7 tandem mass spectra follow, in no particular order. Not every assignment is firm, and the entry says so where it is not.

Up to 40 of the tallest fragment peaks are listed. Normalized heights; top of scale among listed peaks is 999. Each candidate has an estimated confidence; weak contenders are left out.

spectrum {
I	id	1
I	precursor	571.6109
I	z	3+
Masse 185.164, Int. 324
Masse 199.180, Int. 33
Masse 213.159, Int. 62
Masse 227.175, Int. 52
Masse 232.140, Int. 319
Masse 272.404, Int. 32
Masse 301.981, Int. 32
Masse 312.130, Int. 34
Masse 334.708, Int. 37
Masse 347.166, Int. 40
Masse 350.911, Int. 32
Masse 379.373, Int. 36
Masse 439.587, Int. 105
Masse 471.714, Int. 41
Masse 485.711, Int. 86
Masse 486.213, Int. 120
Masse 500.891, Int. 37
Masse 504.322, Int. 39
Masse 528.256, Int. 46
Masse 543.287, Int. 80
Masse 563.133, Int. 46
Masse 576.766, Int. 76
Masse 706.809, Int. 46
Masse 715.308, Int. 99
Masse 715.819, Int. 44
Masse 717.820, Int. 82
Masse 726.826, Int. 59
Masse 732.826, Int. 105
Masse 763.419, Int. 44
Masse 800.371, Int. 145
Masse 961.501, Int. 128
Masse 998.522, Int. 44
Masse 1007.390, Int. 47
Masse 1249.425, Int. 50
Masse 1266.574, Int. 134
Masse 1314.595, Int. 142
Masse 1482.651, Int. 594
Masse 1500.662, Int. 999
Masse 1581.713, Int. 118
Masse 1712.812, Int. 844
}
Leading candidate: LVADFGSLELSPVDGR plus a calcium ion in place of two protons (+37.947 Da), site not determined
P(correct): 40%
Alternatives: something else (60%)
Fragment matches: 185.164: a2; 213.159: b2; 232.140: y2; 347.166: y3; 500.891: y14(3+); 543.287: y5; 706.809: y13-17(2+); 715.308: y13(2+); 800.371: y15(2+); 1314.595: y12; 1482.651: y14-18; 1500.662: y14; 1581.713: y15-18; 1712.812: p

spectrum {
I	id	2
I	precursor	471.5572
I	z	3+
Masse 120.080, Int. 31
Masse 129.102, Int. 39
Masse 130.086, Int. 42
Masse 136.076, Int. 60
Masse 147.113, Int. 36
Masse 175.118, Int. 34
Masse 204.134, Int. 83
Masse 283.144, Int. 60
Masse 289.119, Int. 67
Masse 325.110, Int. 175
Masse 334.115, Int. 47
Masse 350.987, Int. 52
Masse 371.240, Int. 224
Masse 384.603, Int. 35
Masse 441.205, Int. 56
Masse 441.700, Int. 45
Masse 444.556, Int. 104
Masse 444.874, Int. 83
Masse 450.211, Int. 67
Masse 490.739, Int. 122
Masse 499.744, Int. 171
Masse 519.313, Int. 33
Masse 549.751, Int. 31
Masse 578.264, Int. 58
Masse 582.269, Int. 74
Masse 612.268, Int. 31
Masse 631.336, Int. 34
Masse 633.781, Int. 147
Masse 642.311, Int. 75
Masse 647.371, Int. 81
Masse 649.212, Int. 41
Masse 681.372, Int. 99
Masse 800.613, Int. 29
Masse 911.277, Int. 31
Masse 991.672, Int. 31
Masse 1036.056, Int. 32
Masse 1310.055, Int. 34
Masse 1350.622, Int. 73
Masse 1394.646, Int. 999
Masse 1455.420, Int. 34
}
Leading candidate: EGDLVDVAGTTIGK plus a calcium ion in place of two protons (+37.947 Da), site not determined
P(correct): 90%
Fragment matches: 129.102: y1-18; 130.086: y1-17; 147.113: y1; 204.134: y2; 441.205: y9-18(2+); 441.700: y9-17(2+); 450.211: y9(2+); 490.739: y10-18(2+); 499.744: y10(2+); 519.313: y5; 642.311: y13(2+); 647.371: y7; 649.212: b6-18

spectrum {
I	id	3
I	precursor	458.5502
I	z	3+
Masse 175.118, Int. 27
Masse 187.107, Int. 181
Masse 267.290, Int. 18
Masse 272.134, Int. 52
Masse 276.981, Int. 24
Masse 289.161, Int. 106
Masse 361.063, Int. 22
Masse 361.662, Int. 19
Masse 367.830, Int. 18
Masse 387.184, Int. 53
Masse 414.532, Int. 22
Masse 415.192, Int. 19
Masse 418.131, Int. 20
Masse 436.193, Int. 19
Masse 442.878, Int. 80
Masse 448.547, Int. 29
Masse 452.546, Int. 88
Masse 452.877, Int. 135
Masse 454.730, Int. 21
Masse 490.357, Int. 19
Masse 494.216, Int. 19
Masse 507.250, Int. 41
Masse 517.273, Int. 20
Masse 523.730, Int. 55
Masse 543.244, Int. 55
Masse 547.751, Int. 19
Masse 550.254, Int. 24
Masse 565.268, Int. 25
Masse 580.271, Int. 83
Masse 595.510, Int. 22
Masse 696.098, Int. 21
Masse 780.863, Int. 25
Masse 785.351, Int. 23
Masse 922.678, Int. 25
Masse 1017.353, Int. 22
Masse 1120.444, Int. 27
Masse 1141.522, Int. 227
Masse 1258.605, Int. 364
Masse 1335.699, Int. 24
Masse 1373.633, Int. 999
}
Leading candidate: DVLSVAFSLDNR + a calcium ion in place of two protons (+37.947 Da) (site open)
P(correct): 25%
Alternatives: something else (75%)
Fragment matches: 175.118: y1; 187.107: a2; 272.134: y2-17; 289.161: y2; 387.184: y10(3+); 452.546: p-18(3+); 452.877: p-17(3+); 523.730: y9(2+); 580.271: y10(2+); 1141.522: y10-18; 1258.605: y11; 1373.633: p

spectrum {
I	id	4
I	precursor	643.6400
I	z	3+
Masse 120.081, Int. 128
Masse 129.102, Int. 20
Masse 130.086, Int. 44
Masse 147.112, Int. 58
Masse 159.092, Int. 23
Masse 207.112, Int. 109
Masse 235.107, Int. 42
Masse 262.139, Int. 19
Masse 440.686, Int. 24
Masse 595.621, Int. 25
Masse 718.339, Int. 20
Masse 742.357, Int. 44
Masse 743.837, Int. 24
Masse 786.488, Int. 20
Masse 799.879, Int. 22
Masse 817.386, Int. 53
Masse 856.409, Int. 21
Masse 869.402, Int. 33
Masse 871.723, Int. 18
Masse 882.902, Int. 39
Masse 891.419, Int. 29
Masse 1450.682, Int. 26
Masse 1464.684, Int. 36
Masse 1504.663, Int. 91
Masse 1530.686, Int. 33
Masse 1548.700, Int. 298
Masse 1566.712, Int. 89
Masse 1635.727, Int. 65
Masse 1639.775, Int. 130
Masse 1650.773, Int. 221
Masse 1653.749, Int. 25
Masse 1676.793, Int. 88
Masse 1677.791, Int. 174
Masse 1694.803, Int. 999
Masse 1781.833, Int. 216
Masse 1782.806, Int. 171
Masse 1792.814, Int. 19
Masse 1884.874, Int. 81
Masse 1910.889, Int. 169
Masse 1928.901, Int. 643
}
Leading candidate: no confident match

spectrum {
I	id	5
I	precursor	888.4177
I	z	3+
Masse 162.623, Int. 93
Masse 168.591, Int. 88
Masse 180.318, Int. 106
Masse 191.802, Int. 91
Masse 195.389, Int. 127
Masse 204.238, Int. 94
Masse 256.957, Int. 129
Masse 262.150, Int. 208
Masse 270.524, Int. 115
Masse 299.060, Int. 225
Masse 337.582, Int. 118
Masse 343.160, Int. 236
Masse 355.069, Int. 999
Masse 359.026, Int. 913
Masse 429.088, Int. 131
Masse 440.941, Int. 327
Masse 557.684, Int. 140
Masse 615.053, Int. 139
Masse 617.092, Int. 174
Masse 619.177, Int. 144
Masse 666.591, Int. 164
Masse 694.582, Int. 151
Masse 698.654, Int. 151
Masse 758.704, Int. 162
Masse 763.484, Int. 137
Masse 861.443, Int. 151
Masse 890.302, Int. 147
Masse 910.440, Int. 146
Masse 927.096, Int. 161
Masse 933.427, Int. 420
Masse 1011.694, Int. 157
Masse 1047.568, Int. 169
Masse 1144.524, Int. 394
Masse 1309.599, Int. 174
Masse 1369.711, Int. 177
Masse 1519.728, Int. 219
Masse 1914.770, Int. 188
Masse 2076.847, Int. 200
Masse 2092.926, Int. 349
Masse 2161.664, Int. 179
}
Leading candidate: SDAALLNLEEGSSPIPNPSTAAEDSR and a sodium ion in place of a proton (+21.982 Da), position not fixed by the fragments
P(correct): 40%
Alternatives: something else (60%)
Fragment matches: 262.150: y2; 933.427: y9; 1144.524: y11; 1309.599: b13; 1519.728: b15; 2092.926: y20

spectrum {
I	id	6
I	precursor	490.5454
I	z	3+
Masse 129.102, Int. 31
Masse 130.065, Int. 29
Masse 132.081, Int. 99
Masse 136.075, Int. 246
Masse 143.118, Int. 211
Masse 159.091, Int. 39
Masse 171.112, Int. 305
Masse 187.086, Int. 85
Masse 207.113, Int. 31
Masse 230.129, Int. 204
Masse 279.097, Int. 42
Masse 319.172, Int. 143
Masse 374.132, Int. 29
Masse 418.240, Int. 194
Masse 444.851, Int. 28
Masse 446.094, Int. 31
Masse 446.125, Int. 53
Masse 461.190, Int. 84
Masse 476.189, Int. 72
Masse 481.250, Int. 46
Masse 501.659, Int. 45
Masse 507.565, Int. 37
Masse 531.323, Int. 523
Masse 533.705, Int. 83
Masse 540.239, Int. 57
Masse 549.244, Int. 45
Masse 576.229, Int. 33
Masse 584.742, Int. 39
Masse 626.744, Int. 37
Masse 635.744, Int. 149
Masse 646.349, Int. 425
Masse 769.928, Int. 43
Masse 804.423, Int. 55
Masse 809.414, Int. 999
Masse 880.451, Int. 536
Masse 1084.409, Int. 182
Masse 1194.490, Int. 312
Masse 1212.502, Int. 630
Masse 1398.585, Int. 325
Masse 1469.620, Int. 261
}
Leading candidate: unidentified

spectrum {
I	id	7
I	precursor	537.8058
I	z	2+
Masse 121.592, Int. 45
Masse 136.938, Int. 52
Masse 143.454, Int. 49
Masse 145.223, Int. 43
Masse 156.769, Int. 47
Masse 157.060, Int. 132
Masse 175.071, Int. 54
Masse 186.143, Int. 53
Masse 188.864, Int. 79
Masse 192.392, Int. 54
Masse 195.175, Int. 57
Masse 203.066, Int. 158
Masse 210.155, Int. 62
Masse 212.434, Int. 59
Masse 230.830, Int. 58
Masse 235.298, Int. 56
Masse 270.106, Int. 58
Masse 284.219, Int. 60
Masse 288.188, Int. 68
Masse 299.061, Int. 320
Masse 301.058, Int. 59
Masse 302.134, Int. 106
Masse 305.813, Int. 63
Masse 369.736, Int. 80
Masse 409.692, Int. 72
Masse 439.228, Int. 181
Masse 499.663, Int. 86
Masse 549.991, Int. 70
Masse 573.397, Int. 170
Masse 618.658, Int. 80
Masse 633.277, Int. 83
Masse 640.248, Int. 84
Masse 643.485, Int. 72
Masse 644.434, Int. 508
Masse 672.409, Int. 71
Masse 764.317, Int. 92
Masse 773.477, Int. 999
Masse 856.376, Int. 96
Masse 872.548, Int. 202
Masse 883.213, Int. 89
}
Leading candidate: SDVEALLSLK
P(correct): 70%
Alternatives: something else (30%)
Fragment matches: 175.071: a2; 203.066: b2; 302.134: b3; 573.397: y5; 644.434: y6; 773.477: y7; 872.548: y8

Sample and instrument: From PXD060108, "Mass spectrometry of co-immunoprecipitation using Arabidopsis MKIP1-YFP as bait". Sample from Arabidopsis thaliana. Soluble leaf proteins immunoprecipitated with anti-YFP µMACS beads; TCA precipitation, microwave trypsin digestion, optional Phoenix cleanup; nanoAcquity C18 90-min gradient, Q Exactive DDA top12 HCD; MaxQuant. Proteins were cut into peptides with trypsin. Acquisition was done on Q Exactive. Fragment peaks have been charge-reduced to 1+ wherever their charge could be determined.